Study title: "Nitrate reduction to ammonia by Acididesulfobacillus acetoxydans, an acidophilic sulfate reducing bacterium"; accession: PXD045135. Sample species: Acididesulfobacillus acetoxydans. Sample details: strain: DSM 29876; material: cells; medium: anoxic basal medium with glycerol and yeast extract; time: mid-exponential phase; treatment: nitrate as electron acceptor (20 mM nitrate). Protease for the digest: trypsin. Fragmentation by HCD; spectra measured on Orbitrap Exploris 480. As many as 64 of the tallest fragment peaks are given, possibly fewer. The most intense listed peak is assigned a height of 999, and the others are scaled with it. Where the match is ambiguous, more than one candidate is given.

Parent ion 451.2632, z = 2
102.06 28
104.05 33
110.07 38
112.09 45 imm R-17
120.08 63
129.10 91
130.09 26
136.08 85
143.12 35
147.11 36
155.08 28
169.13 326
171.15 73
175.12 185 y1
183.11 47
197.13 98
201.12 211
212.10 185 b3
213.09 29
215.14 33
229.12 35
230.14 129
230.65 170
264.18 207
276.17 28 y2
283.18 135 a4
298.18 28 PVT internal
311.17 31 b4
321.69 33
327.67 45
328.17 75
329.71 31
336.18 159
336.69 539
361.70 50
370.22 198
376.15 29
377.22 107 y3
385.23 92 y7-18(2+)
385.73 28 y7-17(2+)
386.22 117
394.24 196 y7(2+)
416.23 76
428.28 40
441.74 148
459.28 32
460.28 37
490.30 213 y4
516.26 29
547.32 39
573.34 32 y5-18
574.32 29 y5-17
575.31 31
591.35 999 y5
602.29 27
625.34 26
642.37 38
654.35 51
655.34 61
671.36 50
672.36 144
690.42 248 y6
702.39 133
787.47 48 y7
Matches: {"GGPVTLTTR": "confident, 99%"}
Chemical formula: C38H68N12O13 | Precursor mass error: +9.9 ppm | Intensity explained: 39% | Backbone bonds with an ion: 7 of 8 | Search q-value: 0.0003 | Protein: Polysaccharide biosynthesis protein (DEACI_0991, A0A8S0W239) | Location: 245-253 | Residues the ladder does not order: none